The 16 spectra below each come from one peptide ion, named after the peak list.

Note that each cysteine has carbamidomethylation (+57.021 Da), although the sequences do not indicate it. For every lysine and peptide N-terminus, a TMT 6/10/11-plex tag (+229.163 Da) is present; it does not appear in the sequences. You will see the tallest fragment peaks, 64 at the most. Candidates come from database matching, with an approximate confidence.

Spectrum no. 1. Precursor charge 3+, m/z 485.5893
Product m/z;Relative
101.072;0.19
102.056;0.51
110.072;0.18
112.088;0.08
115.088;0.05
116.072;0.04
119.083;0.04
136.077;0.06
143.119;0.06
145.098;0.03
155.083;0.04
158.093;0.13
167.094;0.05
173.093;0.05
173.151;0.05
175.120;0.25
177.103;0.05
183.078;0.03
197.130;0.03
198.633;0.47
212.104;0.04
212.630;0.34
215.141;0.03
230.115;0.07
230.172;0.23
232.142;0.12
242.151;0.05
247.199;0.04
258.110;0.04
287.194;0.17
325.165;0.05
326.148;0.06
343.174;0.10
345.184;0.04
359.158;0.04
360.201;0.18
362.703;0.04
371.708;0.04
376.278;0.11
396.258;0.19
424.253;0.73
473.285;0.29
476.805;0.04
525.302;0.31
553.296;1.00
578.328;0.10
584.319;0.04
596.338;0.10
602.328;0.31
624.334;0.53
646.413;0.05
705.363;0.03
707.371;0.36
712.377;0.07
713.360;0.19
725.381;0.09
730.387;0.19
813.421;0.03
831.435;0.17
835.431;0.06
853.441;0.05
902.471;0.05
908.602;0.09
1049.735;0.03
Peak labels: 101.072 [imm. Q] | 102.056 [imm. E] | 110.072 [imm. H] | 112.088 [imm. R-17] | 145.098 [internal-AT-28] | 155.083 [internal-AT-18] | 158.093 [y1-17] | 173.093 [internal-AT] | 175.120 [y1] | 212.104 [internal-TQ-18] | 212.630 [b2^2+] | 230.115 [internal-TQ] | 230.172 [whole tag] | 232.142 [y2] | 242.151 [internal-IQ] | 258.110 [internal-QE] | 287.194 [b1] | 343.174 [y3-17] | 359.158 [internal-TQE] | 360.201 [y3] | 396.258 [a2] | 424.253 [b2] | 473.285 [y4] | 525.302 [a3] | 553.296 [b3] | 584.319 [y5-18] | 596.338 [a4] | 602.328 [y5] | 624.334 [b4] | 707.371 [b5-18] | 712.377 [y6-18] | 713.360 [y6-17] | 725.381 [b5] | 730.387 [y6] | 813.421 [y7-18] | 831.435 [y7] | 835.431 [b6-18] | 853.441 [b6] | 902.471 [y8]
Proposed sequence: GHEATQEIQGR [99%]
Molecular formula: C57[13C]4H100N19[15N]O21 | Cleavages seen: 10 of 10 | Precursor neutral mass: 1453.746 Da

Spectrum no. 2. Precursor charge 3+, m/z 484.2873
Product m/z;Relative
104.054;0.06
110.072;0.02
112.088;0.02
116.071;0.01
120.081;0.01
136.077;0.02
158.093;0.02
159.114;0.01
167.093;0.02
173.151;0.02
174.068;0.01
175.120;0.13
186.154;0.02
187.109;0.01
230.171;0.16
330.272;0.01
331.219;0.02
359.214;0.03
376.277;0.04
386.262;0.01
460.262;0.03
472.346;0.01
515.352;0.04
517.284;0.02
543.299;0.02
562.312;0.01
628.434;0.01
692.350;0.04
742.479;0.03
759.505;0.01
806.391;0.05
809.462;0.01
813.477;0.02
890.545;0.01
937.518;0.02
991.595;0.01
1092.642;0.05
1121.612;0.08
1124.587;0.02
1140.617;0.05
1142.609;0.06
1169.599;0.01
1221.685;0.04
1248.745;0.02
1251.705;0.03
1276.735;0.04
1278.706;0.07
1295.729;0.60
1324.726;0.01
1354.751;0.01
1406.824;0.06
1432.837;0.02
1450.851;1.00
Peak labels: 104.054 [imm. M] | 112.088 [imm. R-17] | 158.093 [y1-17] | 175.120 [y1] | 230.171 [whole tag] | 331.219 [a1] | 359.214 [b1] | 460.262 [b2] | 515.352 [y2-17] | 543.299 [b3-18] | 628.434 [y3-17] | 692.350 [b4] | 742.479 [y4-17] | 759.505 [y4] | 806.391 [b5] | 890.545 [y5] | 991.595 [y6] | 1092.642 [y7] | 1248.745 [a7] | 1276.735 [b7] | 1450.851 [precursor]
Proposed sequence: ETTMNIKR [99%]
Molecular formula: C56[13C]8H113N15[15N]2O18S | Cleavages seen: 6 of 7 | Precursor neutral mass: 1449.840 Da

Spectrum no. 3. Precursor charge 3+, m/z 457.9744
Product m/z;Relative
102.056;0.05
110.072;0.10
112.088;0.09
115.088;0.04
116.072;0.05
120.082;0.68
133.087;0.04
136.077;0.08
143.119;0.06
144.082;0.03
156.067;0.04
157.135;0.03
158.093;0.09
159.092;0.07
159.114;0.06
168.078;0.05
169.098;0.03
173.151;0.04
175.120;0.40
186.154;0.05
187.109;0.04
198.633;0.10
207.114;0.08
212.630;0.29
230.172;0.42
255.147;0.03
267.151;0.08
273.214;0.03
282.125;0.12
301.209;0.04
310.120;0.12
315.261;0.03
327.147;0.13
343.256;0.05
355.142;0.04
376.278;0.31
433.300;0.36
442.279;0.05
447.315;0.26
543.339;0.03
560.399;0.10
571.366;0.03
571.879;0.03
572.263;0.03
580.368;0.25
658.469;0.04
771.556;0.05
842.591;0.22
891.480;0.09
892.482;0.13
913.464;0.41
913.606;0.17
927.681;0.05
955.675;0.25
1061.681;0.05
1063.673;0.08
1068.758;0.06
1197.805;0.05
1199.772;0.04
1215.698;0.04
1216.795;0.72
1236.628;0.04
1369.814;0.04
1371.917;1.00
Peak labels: 102.056 [imm. E] | 112.088 [imm. R-17] | 158.093 [y1-17] | 175.120 [y1] | 230.172 [whole tag] | 273.214 [a1] | 301.209 [b1] | 658.469 [b2] | 771.556 [b3] | 842.591 [b4] | 927.681 [a5] | 955.675 [b5] | 1068.758 [b6] | 1197.805 [b7] | 1371.917 [precursor]
Proposed sequence: AKLALIER [90%]
Molecular formula: C57[13C]8H116N14[15N]2O15 | Cleavages seen: 7 of 7 | Precursor neutral mass: 1370.901 Da

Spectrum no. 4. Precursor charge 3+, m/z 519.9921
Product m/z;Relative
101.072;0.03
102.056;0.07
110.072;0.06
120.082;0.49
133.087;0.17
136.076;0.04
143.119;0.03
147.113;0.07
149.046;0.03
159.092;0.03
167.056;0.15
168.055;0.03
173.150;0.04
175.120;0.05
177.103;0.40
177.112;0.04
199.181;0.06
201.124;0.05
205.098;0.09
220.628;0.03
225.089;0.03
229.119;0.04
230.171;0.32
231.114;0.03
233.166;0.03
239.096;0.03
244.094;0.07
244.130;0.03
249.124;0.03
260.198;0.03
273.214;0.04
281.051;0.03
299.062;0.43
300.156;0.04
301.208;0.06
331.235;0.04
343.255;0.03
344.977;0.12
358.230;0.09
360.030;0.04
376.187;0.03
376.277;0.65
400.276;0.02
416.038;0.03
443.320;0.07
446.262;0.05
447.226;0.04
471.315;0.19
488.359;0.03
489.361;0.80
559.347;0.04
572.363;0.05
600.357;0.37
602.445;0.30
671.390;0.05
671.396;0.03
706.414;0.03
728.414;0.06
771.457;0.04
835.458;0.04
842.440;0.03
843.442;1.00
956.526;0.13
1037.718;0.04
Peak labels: 102.056 [imm. E] | 201.124 [internal-DI-28] | 229.119 [internal-DI] | 230.171 [whole tag] | 244.094 [internal-AGD] | 273.214 [a1] | 300.156 [internal-GIE] | 301.208 [b1] | 358.230 [b2] | 376.277 [y1] | 443.320 [a3] | 471.315 [b3] | 489.361 [y2] | 572.363 [a4] | 600.357 [b4] | 602.445 [y3] | 671.390 [b5] | 728.414 [b6] | 843.442 [b7] | 956.526 [b8]
Proposed sequence: AGIEAGDIILK [99%]
Molecular formula: C65[13C]8H126N14[15N]2O20 | Cleavages seen: 10 of 10 | Precursor neutral mass: 1556.954 Da

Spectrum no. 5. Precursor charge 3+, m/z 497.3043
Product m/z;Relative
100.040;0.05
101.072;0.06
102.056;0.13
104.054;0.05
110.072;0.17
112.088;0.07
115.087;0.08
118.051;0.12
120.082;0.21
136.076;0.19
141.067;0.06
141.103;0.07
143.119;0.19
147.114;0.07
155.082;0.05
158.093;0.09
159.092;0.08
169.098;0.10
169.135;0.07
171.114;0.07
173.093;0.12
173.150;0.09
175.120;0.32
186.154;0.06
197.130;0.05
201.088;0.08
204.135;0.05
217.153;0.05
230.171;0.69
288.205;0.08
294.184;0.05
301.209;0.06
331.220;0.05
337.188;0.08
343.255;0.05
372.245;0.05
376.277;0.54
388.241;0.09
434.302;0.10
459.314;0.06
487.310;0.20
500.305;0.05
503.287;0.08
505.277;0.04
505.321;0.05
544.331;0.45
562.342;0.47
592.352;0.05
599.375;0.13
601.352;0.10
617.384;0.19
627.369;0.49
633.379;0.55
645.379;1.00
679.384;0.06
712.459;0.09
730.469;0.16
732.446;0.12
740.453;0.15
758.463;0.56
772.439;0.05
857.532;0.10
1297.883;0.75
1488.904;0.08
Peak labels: 102.056 [imm. E] | 143.119 [internal-VA-28] | 171.114 [internal-VA] | 173.093 [internal-AE-28] | 201.088 [internal-AE] | 217.153 [y2^2+] | 230.171 [whole tag] | 331.220 [b1] | 376.277 [y1] | 388.241 [b2] | 459.314 [a3] | 487.310 [b3] | 544.331 [b4] | 562.342 [y3] | 617.384 [a5] | 627.369 [b5-18] | 633.379 [y4] | 645.379 [b5] | 730.469 [a6] | 732.446 [y5] | 740.453 [b6-18] | 758.463 [b6] | 857.532 [b7]
Proposed sequence: TGVGTIVAEGK [99%]
Molecular formula: C60[13C]8H118N14[15N]2O20 | Cleavages seen: 10 of 10 | Precursor neutral mass: 1488.891 Da

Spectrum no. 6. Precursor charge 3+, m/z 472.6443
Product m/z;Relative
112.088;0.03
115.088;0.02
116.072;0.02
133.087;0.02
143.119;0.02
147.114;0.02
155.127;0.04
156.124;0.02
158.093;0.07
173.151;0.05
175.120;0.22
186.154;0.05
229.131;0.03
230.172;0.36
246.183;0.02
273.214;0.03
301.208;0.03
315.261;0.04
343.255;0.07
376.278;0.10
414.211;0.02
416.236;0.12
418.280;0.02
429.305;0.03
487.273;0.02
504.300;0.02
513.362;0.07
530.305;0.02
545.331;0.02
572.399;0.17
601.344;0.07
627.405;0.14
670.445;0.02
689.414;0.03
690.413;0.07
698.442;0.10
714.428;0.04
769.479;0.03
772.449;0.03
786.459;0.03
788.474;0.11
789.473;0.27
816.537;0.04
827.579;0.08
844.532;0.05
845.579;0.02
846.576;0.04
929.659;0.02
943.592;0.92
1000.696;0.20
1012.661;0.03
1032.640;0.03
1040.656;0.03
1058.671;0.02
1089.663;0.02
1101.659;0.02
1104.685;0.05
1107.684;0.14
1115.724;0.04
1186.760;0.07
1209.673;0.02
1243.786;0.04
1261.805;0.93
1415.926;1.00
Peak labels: 230.172 [whole tag] | 273.214 [a1] | 301.208 [b1] | 376.278 [y1] | 416.236 [b2] | 487.273 [b3] | 572.399 [y3] | 816.537 [a4] | 844.532 [b4] | 929.659 [y4] | 1000.696 [y5] | 1012.661 [a6] | 1040.656 [b6] | 1115.724 [y6] | 1415.926 [precursor]
Proposed sequence: ADAKPVK [90%]
Molecular formula: C56[13C]12H117N12[15N]3O16 | Cleavages seen: 5 of 6 | Precursor neutral mass: 1414.911 Da

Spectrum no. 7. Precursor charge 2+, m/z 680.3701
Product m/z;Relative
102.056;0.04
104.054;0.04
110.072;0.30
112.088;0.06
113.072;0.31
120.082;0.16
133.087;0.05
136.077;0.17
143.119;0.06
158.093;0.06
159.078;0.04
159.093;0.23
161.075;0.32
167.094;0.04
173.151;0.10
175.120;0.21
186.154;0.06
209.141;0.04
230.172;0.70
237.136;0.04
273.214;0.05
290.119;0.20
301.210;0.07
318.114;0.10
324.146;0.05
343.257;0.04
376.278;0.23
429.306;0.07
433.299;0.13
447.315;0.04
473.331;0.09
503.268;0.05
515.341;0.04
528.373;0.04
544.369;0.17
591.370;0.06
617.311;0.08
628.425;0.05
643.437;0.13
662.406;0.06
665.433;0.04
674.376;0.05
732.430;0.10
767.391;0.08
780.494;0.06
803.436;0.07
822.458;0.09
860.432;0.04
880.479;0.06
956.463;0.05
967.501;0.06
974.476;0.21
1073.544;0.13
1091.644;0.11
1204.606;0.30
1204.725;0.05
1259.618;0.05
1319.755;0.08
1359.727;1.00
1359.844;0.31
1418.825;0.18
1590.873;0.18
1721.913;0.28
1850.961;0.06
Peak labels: 112.088 [imm. R-17] | 120.082 [imm. F] | 136.077 [imm. Y] | 158.093 [y1-17] | 175.120 [y1] | 230.172 [whole tag] | 767.391 [b5] | 880.479 [b6] | 967.501 [y9] | 1359.727 [precursor]
Proposed sequence: YGGPYLFGTR [90%]
Molecular formula: C62[13C]4H95N14[15N]O16 | Cleavages seen: 4 of 9 | Precursor neutral mass: 1358.726 Da

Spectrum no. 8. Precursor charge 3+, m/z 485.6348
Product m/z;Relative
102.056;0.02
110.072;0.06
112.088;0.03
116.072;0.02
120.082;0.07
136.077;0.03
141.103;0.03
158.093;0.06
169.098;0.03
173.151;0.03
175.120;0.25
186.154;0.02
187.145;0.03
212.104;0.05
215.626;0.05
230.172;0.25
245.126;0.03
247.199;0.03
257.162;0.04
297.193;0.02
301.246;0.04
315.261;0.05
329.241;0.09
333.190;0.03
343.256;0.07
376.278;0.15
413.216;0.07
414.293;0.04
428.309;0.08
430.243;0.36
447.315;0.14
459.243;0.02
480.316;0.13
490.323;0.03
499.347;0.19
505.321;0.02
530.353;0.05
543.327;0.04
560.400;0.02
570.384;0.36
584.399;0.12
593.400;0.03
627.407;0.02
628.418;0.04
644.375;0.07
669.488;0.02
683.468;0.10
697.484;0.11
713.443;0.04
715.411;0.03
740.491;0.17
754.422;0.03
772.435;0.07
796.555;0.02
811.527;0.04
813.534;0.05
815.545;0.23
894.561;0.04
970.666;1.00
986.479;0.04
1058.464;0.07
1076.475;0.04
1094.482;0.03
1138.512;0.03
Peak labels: 112.088 [imm. R-17] | 158.093 [y1-17] | 175.120 [y1] | 215.626 [y4^2+] | 230.172 [whole tag] | 245.126 [y2-17] | 301.246 [a1] | 329.241 [b1] | 333.190 [y3] | 413.216 [y4-17] | 428.309 [b2] | 430.243 [y4] | 499.347 [b3] | 543.327 [y5] | 570.384 [b4] | 644.375 [y6] | 683.468 [b5] | 715.411 [y7] | 740.491 [b6] | 754.422 [y8-18] | 772.435 [y8] | 811.527 [b7] | 894.561 [b8-18]
Proposed sequence: VVAALGATIPASR [99%]
Molecular formula: C62[13C]4H116N17[15N]O18 | Cleavages seen: 11 of 12 | Precursor neutral mass: 1453.883 Da

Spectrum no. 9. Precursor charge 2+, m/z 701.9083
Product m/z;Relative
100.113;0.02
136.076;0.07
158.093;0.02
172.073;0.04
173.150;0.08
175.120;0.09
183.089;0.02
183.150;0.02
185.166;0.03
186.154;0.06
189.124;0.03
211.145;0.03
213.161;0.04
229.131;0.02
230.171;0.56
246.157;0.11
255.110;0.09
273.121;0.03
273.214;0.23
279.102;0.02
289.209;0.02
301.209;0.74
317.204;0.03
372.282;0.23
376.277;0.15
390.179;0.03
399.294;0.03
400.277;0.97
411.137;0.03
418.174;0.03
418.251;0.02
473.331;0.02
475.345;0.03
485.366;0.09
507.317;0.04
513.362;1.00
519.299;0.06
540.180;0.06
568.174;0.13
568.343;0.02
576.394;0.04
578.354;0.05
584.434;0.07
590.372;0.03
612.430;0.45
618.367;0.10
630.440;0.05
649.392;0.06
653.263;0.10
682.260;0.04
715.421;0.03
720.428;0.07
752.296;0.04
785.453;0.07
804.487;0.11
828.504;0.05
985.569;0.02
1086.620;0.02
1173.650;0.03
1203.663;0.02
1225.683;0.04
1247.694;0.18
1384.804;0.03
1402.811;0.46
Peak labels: 158.093 [y1-17] | 175.120 [y1] | 229.131 [y2-17] | 230.171 [whole tag] | 246.157 [y2] | 289.209 [a1] | 317.204 [b1] | 418.251 [b2] | 519.299 [b3] | 590.372 [a4] | 618.367 [b4] | 715.421 [b5] | 785.453 [y7] | 828.504 [b6] | 985.569 [y9] | 1086.620 [y10] | 1402.811 [precursor]
Proposed sequence: STTVPLVTEAR [90%]
Molecular formula: C58[13C]4H108N15[15N]O20 | Cleavages seen: 8 of 10 | Precursor neutral mass: 1401.802 Da

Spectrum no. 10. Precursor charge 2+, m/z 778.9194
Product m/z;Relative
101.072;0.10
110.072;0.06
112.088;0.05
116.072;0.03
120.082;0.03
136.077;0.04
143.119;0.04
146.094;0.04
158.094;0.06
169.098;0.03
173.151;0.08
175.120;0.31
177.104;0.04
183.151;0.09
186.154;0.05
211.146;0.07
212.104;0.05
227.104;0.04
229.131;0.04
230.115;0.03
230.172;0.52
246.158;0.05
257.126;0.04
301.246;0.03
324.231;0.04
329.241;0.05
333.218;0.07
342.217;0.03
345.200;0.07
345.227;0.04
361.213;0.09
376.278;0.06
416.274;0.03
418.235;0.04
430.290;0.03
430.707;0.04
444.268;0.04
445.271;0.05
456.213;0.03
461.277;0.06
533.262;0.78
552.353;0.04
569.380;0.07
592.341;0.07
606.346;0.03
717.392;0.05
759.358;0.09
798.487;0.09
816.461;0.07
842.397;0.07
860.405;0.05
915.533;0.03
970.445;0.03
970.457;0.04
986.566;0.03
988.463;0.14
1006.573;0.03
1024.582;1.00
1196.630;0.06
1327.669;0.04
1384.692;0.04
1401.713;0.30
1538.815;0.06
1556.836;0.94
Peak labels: 101.072 [imm. Q] | 112.088 [imm. R-17] | 158.094 [y1-17] | 175.120 [y1] | 183.151 [internal-PI-28] | 211.146 [internal-PI] | 212.104 [internal-TQ-18] | 227.104 [internal-PE] | 229.131 [y2-17] | 230.115 [internal-TQ] | 230.172 [whole tag] | 246.158 [y2] | 324.231 [internal-PIL] | 333.218 [a1] | 342.217 [y3-17] | 361.213 [b1] | 418.235 [b2] | 456.213 [internal-PETQ] | 533.262 [b3] | 552.353 [y5-17] | 569.380 [y5] | 759.358 [b5] | 798.487 [y7] | 842.397 [b6-18] | 860.405 [b6] | 970.445 [b7-18] | 988.463 [b7] | 1006.573 [y9-18] | 1024.582 [y9] | 1196.630 [y11] | 1556.836 [precursor]
Proposed sequence: MGDPETQPILAR [99%]
Molecular formula: C64[13C]4H114N17[15N]O21S | Cleavages seen: 8 of 11 | Precursor neutral mass: 1555.824 Da

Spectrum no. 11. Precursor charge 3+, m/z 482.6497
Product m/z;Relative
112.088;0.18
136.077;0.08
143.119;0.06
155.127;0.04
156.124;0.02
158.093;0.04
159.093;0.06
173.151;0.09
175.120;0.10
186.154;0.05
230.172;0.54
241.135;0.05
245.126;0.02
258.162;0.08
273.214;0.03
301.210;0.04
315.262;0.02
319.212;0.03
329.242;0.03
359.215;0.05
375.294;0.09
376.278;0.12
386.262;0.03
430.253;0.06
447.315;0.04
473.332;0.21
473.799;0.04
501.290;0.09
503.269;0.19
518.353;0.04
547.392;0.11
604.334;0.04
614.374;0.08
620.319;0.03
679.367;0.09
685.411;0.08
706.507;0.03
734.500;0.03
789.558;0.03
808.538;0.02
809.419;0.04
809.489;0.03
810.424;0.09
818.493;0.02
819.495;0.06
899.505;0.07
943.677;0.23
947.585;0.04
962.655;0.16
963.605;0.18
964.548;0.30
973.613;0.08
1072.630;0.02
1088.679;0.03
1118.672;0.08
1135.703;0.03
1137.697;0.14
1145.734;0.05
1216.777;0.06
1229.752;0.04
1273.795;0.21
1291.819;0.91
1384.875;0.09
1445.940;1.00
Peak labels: 230.172 [whole tag] | 273.214 [a1] | 301.210 [b1] | 376.278 [y1] | 473.332 [y2] | 503.269 [b3] | 943.677 [y4] | 973.613 [b5] | 1145.734 [y6] | 1445.940 [precursor]
Proposed sequence: ASDIKPK [90%]
Molecular formula: C57[13C]12H119N12[15N]3O17 | Cleavages seen: 4 of 6 | Precursor neutral mass: 1444.927 Da

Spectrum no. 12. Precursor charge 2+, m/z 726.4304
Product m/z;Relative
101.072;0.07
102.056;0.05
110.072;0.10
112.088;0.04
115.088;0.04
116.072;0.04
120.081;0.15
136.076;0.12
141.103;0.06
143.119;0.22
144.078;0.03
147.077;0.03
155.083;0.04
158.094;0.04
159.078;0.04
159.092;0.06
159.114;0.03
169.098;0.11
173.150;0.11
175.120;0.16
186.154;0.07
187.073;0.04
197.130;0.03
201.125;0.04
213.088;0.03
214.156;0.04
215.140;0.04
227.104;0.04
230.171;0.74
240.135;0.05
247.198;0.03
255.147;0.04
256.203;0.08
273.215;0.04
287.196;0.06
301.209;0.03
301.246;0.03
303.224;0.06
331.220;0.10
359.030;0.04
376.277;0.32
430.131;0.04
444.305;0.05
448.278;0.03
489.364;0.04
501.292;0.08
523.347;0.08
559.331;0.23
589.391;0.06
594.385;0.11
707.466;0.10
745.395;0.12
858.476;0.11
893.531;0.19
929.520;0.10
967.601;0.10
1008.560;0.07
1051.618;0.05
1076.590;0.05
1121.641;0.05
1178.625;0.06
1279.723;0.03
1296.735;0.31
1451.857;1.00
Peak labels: 102.056 [imm. E] | 120.081 [imm. F] | 230.171 [whole tag] | 303.224 [a1] | 331.220 [b1] | 376.277 [y1] | 444.305 [b2] | 523.347 [y2] | 559.331 [b3] | 594.385 [y3] | 707.466 [y4] | 745.395 [b5] | 858.476 [b6] | 893.531 [y6] | 929.520 [b7] | 1008.560 [y7] | 1076.590 [b8] | 1121.641 [y8] | 1451.857 [precursor]
Proposed sequence: TLDGELAFK [99%]
Molecular formula: C61[13C]8H112N12[15N]2O19 | Cleavages seen: 7 of 8 | Precursor neutral mass: 1450.846 Da

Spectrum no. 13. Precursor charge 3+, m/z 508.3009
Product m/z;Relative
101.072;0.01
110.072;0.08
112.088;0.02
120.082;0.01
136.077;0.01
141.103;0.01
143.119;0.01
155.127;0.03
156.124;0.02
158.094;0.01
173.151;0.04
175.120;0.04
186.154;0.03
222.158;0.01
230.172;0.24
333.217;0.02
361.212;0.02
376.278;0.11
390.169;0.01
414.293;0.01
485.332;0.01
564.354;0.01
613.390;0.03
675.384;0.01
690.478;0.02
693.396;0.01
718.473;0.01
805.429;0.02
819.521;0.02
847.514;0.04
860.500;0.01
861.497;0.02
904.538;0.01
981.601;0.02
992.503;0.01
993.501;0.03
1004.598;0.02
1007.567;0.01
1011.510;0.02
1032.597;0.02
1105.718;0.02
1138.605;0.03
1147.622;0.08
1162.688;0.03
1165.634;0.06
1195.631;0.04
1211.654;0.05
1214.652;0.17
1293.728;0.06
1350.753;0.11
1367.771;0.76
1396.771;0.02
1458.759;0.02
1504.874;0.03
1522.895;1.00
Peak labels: 101.072 [imm. Q] | 230.172 [whole tag] | 333.217 [a1] | 361.212 [b1] | 376.278 [y1] | 690.478 [a2] | 718.473 [b2] | 805.429 [y5] | 819.521 [a3] | 847.514 [b3] | 904.538 [b4] | 1004.598 [a5] | 1032.597 [b5] | 1147.622 [b6] | 1162.688 [y6] | 1522.895 [precursor]
Proposed sequence: MKEGQDK [90%]
Molecular formula: C57[13C]12H118N13[15N]3O19S | Cleavages seen: 6 of 6 | Precursor neutral mass: 1521.881 Da

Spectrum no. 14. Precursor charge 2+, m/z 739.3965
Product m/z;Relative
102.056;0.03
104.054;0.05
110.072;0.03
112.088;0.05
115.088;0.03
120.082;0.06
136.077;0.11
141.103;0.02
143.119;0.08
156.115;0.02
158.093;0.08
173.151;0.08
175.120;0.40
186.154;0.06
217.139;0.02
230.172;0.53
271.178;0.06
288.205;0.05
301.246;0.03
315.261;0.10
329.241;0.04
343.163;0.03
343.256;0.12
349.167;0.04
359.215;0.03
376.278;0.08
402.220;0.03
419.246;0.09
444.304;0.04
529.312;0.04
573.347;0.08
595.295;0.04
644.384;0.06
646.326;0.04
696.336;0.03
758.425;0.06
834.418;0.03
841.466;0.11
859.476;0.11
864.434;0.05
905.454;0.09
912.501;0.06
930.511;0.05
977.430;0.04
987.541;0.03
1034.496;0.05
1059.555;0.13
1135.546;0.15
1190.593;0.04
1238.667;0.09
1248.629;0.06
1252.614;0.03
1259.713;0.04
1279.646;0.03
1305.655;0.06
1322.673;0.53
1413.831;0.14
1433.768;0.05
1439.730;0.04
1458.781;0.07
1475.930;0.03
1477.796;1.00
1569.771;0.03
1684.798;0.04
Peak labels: 102.056 [imm. E] | 104.054 [imm. M] | 112.088 [imm. R-17] | 158.093 [y1-17] | 175.120 [y1] | 230.172 [whole tag] | 271.178 [y2-17] | 288.205 [y2] | 315.261 [a1] | 343.256 [b1] | 402.220 [y3-17] | 419.246 [y3] | 444.304 [b2] | 573.347 [b3] | 644.384 [b4] | 758.425 [b5] | 834.418 [y7] | 841.466 [b6-18] | 859.476 [b6] | 905.454 [y8] | 912.501 [b7-18] | 930.511 [b7] | 1034.496 [y9] | 1059.555 [b8] | 1135.546 [y10] | 1190.593 [b9] | 1477.796 [precursor]
Proposed sequence: LTEANTAEMLR [99%]
Molecular formula: C59[13C]4H109N16[15N]O21S | Cleavages seen: 10 of 10 | Precursor neutral mass: 1476.778 Da

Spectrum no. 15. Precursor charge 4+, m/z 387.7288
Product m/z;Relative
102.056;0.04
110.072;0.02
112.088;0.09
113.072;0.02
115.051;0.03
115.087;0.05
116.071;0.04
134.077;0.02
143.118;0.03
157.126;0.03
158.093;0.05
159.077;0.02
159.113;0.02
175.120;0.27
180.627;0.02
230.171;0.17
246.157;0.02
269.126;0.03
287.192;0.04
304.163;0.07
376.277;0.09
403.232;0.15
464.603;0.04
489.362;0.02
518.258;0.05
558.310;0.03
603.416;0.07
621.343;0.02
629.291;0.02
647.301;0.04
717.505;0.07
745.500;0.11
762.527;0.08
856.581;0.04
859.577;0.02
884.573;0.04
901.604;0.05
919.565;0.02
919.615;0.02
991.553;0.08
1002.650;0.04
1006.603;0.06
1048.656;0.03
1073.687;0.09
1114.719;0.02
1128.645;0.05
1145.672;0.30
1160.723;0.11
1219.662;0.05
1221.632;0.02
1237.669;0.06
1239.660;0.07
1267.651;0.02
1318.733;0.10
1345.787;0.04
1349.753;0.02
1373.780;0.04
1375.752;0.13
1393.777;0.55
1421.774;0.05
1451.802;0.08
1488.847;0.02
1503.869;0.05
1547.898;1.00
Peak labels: 102.056 [imm. E] | 112.088 [imm. R-17] | 158.093 [y1-17] | 175.120 [y1] | 230.171 [whole tag] | 287.192 [b1] | 304.163 [y2] | 403.232 [y3] | 518.258 [y4] | 629.291 [y5-18] | 647.301 [y5] | 717.505 [a3] | 745.500 [b3] | 884.573 [b4-17] | 901.604 [b4] | 1128.645 [b6-17] | 1145.672 [b6] | 1345.787 [a8] | 1373.780 [b8] | 1547.898 [precursor]
Proposed sequence: GTKREDVER [99%]
Molecular formula: C59[13C]8H116N18[15N]2O21 | Cleavages seen: 7 of 8 | Precursor neutral mass: 1546.886 Da

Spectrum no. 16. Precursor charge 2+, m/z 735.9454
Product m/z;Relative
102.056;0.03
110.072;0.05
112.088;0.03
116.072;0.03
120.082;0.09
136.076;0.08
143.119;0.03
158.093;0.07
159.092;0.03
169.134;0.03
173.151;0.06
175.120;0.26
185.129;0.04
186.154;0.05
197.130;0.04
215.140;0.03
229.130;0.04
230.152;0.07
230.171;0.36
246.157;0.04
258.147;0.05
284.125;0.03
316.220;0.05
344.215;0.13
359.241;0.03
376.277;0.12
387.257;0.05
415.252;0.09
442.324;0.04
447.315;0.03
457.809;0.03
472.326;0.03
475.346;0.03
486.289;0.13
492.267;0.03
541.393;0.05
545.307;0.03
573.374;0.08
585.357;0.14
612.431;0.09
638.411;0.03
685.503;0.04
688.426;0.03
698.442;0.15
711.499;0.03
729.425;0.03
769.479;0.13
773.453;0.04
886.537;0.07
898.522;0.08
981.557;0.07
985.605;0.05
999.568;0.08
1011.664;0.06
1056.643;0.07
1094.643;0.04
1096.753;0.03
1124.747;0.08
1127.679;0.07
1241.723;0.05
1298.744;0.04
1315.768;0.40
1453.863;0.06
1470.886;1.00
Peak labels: 102.056 [imm. E] | 112.088 [imm. R-17] | 158.093 [y1-17] | 175.120 [y1] | 229.130 [y2-17] | 230.171 [whole tag] | 246.157 [y2] | 316.220 [a1] | 344.215 [b1] | 359.241 [y3] | 387.257 [a2] | 415.252 [b2] | 472.326 [y4] | 486.289 [b3] | 573.374 [y5] | 585.357 [b4] | 698.442 [b5] | 769.479 [b6] | 773.453 [y7] | 886.537 [y8] | 898.522 [b7] | 981.557 [b8-18] | 985.605 [y9] | 999.568 [b8] | 1056.643 [y10] | 1094.643 [b9-18] | 1127.679 [y11] | 1470.886 [precursor]
Proposed sequence: NAAVLAETLIAR [99%]
Molecular formula: C62[13C]4H116N17[15N]O19 | Cleavages seen: 11 of 11 | Precursor neutral mass: 1469.876 Da

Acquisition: The specimen is from Cupriavidus necator H16. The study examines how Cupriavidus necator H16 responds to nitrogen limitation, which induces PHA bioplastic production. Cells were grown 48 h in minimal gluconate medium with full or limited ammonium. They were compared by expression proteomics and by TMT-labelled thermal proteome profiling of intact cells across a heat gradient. Protein digestion was performed with trypsin. MS/MS acquired on Q Exactive. These are deconvoluted peaks, so an ion of higher charge, the precursor included, can appear at its 1+ m/z.